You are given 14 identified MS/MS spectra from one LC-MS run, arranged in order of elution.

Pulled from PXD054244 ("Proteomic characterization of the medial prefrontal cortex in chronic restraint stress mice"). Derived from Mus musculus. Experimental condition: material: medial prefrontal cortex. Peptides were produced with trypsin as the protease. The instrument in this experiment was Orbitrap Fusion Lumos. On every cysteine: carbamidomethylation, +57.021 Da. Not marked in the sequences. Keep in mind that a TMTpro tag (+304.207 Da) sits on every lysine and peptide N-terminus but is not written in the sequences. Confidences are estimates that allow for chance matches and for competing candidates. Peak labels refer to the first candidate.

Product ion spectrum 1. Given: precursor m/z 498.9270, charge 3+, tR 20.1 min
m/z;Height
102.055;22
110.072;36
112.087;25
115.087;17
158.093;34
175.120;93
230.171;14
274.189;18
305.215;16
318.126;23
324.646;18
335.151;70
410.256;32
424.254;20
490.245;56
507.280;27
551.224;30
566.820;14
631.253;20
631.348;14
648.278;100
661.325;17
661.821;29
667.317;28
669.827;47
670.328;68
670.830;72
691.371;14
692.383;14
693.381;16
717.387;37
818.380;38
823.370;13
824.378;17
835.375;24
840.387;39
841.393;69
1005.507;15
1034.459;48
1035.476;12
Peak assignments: 175.120 [y1], 335.151 [y2], 551.224 [y4], 648.278 [y5], 324.646 [y5(2+)], 818.380 [y7], 1034.459 [y9], 424.254 [b5(2+)], 158.093 [y1-NH3], 318.126 [y2-NH3], 631.253 [y5-NH3], 717.387 [b4-NH3], 102.055 [E immonium], 112.087 [R-NH3 immonium], 305.215 [tag ion]
Possible identities: {"RSEGLPSECR": 0.99}

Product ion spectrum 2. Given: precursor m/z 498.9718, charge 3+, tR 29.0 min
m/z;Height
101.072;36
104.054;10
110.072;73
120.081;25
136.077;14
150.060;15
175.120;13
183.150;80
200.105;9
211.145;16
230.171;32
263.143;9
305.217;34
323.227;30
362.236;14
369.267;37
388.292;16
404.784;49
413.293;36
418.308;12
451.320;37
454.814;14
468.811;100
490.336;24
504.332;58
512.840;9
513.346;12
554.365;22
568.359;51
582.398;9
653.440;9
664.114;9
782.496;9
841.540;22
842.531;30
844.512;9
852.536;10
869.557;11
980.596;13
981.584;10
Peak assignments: 150.060 [y1], 263.143 [y2], 369.267 [b1(2+)], 404.784 [b2(2+)], 468.811 [b3(2+)], 504.332 [b4(2+)], 568.359 [b5(2+)], 101.072 [Q immonium], 104.054 [M immonium], 305.217 [tag ion]
Possible identities: {"KAQAQPIM": 0.99}

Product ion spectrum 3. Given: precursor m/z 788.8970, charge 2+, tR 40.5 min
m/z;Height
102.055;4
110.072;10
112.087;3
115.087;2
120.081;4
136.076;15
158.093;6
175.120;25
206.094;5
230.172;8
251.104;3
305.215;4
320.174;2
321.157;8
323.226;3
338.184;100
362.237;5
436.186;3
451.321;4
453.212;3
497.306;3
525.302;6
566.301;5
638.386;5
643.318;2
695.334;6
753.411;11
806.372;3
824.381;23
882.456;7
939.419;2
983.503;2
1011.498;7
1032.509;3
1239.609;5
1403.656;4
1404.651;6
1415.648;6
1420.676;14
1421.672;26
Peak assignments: 175.120 [y1], 338.184 [y2], 453.212 [y3], 566.301 [y4], 695.334 [y5], 824.381 [y6], 362.237 [b1], 525.302 [b2], 638.386 [b3], 753.411 [b4], 882.456 [b5], 1011.498 [b6], 1239.609 [b8], 158.093 [y1-NH3], 320.174 [y2-H2O], 321.157 [y2-NH3], 436.186 [y3-NH3], 806.372 [y6-H2O], 497.306 [a2], 983.503 [a6], 102.055 [E immonium], 112.087 [R-NH3 immonium], 136.076 [Y immonium], 305.215 [tag ion]
Possible identities: {"GYLDEELDYR": 0.99}

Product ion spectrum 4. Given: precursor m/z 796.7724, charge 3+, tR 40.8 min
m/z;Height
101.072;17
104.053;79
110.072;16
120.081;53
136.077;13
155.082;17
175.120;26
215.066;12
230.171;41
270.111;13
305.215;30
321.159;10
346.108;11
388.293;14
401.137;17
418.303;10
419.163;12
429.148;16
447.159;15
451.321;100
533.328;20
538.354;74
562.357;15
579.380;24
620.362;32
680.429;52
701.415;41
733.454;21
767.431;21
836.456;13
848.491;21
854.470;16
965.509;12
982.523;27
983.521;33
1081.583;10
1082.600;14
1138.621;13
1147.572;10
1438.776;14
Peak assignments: 451.321 [y1], 579.380 [y2], 680.429 [y3], 418.303 [b1], 533.328 [b2], 620.362 [b3], 767.431 [b4], 854.470 [b5], 982.523 [b6], 1081.583 [b7], 1138.621 [b8], 562.357 [y2-NH3], 836.456 [b5-H2O], 965.509 [b6-NH3], 155.082 [int. GP], 101.072 [Q immonium], 120.081 [F immonium], 305.215 [tag ion], 983.521 [b6 isotope]
Possible identities: {"LDSFSQVGPGSETVTQK": 0.99}

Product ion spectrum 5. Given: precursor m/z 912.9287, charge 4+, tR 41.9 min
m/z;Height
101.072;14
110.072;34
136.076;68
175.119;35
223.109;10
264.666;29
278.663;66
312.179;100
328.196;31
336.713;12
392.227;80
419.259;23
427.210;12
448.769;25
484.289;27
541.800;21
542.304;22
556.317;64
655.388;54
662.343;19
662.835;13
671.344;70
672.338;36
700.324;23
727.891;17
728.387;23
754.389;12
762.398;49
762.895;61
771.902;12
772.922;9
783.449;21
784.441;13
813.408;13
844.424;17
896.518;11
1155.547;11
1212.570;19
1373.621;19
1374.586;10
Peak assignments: 175.119 [y1], 312.179 [y2], 427.210 [y3], 700.324 [y5], 813.408 [y6], 1155.547 [y9], 1212.570 [y10], 419.259 [b2], 556.317 [b3], 278.663 [b3(2+)], 655.388 [b4], 328.196 [b4(2+)], 783.449 [b5], 392.227 [b5(2+)], 448.769 [b6(2+)], 484.289 [b7(2+)], 541.800 [b8(2+)], 671.344 [b11(2+)], 727.891 [b12(2+)], 662.343 [b11-H2O(2+)], 662.835 [b11-NH3(2+)], 762.398 [b13-H2O(2+)], 762.895 [b13-NH3(2+)], 844.424 [b14-NH3(2+)], 101.072 [Q immonium], 110.072 [H immonium], 136.076 [Y immonium], 542.304 [b8(2+) isotope], 728.387 [b12(2+) isotope]
Possible identities: {"GGHVQLADGSDLSYVEDGTACGPNMLCLDHR": 0.99}

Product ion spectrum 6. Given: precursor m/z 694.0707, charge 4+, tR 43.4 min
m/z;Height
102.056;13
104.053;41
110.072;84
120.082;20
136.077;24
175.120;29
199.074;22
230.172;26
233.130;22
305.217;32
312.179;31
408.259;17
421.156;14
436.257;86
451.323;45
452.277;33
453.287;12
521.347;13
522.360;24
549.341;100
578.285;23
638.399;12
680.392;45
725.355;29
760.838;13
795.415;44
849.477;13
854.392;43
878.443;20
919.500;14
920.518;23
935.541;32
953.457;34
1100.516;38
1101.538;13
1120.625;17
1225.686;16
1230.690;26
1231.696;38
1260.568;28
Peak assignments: 175.120 [y1], 312.179 [y2], 578.285 [y4], 725.355 [y5], 854.392 [y6], 953.457 [y7], 1100.516 [y8], 1260.568 [y9], 760.838 [y11(2+)], 436.257 [b1], 549.341 [b2], 680.392 [b3], 795.415 [b4], 878.443 [b5-H2O], 408.259 [a1], 521.347 [a2], 421.156 [int. PYC], 102.056 [E immonium], 104.053 [M immonium], 110.072 [H immonium], 120.082 [F immonium], 136.077 [Y immonium], 305.217 [tag ion]
Possible identities: {"MIMDTAGNDPYCFVEFHEHR": 0.99}

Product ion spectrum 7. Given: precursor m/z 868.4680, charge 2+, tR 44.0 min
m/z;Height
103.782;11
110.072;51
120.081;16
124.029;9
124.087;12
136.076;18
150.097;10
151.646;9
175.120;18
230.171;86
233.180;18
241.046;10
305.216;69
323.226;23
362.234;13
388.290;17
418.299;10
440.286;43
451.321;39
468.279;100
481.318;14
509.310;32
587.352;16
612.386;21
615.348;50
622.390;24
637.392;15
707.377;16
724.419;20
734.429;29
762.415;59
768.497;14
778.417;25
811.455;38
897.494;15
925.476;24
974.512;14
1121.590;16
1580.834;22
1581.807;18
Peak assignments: 451.321 [y1], 637.392 [y3], 724.419 [y4], 811.455 [y5], 974.512 [y6], 1121.590 [y7], 468.279 [b1], 615.348 [b2], 762.415 [b3], 925.476 [b4], 440.286 [a1], 587.352 [a2], 734.429 [a3], 120.081 [F immonium], 136.076 [Y immonium], 305.216 [tag ion]
Possible identities: {"YFFYSSGEK": 0.99}

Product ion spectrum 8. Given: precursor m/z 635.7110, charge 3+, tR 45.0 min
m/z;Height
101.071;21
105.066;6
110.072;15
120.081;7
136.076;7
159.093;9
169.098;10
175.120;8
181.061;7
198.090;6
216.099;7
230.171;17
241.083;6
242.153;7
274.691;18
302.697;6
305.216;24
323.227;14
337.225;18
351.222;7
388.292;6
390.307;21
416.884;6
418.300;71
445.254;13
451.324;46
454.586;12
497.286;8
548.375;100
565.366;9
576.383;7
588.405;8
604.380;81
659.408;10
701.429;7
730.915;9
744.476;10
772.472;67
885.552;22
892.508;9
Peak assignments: 451.324 [y1], 548.375 [y2], 274.691 [y2(2+)], 892.508 [y5], 418.300 [b1], 604.380 [b2], 701.429 [b3], 772.472 [b4], 885.552 [b5], 659.408 [y3-H2O], 390.307 [a1], 576.383 [a2], 744.476 [a4], 169.098 [int. PA], 198.090 [int. QS-H2O], 216.099 [int. QS], 242.153 [int. LQ], 101.071 [Q immonium], 159.093 [W immonium], 305.216 [tag ion]
Possible identities: {"IWPALQSQEPK": 0.99}

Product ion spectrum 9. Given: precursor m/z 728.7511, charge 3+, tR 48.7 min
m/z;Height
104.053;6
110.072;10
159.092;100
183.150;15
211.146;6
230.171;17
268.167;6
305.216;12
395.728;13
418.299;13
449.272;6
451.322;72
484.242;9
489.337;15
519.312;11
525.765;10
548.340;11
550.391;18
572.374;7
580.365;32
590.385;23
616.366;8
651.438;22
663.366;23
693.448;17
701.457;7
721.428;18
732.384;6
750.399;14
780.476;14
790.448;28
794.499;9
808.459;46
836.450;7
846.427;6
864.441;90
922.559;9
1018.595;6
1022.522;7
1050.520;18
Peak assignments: 451.322 [y1], 550.391 [y2], 651.438 [y3], 780.476 [y4], 418.299 [b1], 489.337 [b2], 590.385 [b3], 721.428 [b4], 808.459 [b5], 1018.595 [b7], 572.374 [b3-H2O], 790.448 [b5-H2O], 268.167 [int. PIG], 484.242 [int. PIGTD], 104.053 [M immonium], 305.216 [tag ion]
Possible identities: {"LATMSPIGTDLETVK": 0.90}

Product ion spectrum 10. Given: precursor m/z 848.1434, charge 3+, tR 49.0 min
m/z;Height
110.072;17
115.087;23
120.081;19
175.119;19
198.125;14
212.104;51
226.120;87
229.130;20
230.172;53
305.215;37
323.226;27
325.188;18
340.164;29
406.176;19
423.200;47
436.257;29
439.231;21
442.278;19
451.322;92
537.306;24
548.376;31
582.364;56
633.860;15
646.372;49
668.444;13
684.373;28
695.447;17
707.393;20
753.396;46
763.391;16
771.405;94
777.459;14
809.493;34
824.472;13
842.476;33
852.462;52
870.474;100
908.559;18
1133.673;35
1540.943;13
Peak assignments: 451.322 [y1], 582.364 [y2], 695.447 [y3], 809.493 [y4], 908.559 [y5], 1133.673 [y7], 436.257 [b1], 537.306 [b2], 684.373 [b3], 771.405 [b4], 870.474 [b5], 753.396 [b4-H2O], 852.462 [b5-H2O], 842.476 [a5], 198.125 [int. PQ-CO], 212.104 [int. PN], 226.120 [int. PQ], 325.188 [int. VPQ], 340.164 [int. PNQ], 439.231 [int. VPNQ], 120.081 [F immonium], 305.215 [tag ion]
Possible identities: {"MTFSVPNQTVPQVNIMK": 0.99}

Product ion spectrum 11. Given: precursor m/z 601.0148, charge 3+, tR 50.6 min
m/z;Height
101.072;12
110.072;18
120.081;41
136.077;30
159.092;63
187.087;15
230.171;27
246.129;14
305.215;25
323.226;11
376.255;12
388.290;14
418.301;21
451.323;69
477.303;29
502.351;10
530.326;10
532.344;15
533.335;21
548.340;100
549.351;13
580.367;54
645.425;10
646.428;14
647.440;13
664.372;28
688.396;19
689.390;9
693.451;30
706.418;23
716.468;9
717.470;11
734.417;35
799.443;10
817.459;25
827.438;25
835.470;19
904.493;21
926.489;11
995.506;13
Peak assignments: 451.323 [y1], 580.367 [y2], 693.451 [y3], 376.255 [b1], 477.303 [b2], 548.340 [b3], 734.417 [b4], 835.470 [b5], 995.506 [b6], 530.326 [b3-H2O], 817.459 [b5-H2O], 159.092 [W immonium], 305.215 [tag ion]
Possible identities: {"ATAWTCLLEK": 0.99}

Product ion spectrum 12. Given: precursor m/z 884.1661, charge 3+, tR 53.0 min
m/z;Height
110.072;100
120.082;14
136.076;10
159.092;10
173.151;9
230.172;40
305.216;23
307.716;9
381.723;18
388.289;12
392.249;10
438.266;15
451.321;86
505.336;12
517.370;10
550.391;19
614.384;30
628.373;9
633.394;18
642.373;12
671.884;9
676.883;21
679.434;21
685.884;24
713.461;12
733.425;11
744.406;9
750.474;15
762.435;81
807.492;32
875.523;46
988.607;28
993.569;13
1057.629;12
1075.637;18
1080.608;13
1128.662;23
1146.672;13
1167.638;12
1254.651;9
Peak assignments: 451.321 [y1], 550.391 [y2], 679.434 [y3], 750.474 [y4], 807.492 [y5], 993.569 [y6], 1080.608 [y7], 1167.638 [y8], 392.249 [b1], 505.336 [b2], 633.394 [b3], 762.435 [b4], 875.523 [b5], 988.607 [b6], 1075.637 [b7], 1146.672 [b8], 642.373 [b9(2+)], 685.884 [b10(2+)], 744.406 [y11-NH3(2+)], 1057.629 [b7-H2O], 1128.662 [b8-H2O], 676.883 [b10-H2O(2+)], 733.425 [b11-H2O(2+)], 110.072 [H immonium], 159.092 [W immonium], 305.216 [tag ion]
Possible identities: {"SLQELLSAHSLSSWGAEVK": 0.99}

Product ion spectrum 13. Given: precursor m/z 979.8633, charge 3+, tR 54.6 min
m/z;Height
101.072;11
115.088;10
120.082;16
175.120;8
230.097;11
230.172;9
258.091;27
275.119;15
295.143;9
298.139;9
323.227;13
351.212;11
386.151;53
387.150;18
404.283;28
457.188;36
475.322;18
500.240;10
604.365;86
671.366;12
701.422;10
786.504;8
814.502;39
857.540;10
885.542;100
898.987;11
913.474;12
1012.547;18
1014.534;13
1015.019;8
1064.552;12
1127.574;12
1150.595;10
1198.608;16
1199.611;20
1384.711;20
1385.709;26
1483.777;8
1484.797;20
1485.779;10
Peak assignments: 175.120 [y1], 500.240 [y4], 913.474 [y8], 1012.547 [y9], 1127.574 [y10], 1198.608 [y11], 1384.711 [y13], 1483.777 [y14], 404.283 [b1], 475.322 [b2], 604.365 [b3], 701.422 [b4], 814.502 [b5], 885.542 [b6], 786.504 [a5], 230.097 [int. PC-CO], 258.091 [int. PC], 298.139 [int. AEP], 386.151 [int. PCQ], 457.188 [int. APCQ], 101.072 [Q immonium], 1199.611 [y11 isotope], 1385.709 [y13 isotope]
Possible identities: {"VAEPLAPCQALVSVADVQATLHGMR": 0.99}

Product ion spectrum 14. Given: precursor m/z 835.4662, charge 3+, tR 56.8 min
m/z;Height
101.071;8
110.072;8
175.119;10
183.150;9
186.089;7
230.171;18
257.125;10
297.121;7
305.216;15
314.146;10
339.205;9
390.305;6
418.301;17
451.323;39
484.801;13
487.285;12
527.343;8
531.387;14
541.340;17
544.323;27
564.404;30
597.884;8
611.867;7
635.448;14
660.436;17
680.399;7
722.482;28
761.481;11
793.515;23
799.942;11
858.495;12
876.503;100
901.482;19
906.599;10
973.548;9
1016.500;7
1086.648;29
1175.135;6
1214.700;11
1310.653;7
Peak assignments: 175.119 [y1], 544.323 [y6], 901.482 [y9], 1016.500 [y10], 1310.653 [y12], 484.801 [b3(2+)], 541.340 [b4(2+)], 597.884 [b5(2+)], 305.216 [tag ion]
Possible identities: {"KACLIFFDEIDAIGGAR": 0.90}
Probably co-isolated: ILETDPLQQGQALASALK, charge 3, m/z 835.50; its peaks: 451.323 [y1], 531.387 [b2], 564.404 [y2], 635.448 [y3], 722.482 [y4], 761.481 [b4], 793.515 [y5], 876.503 [b5], 906.599 [y6], 1086.648 [b7], 1214.700 [b8]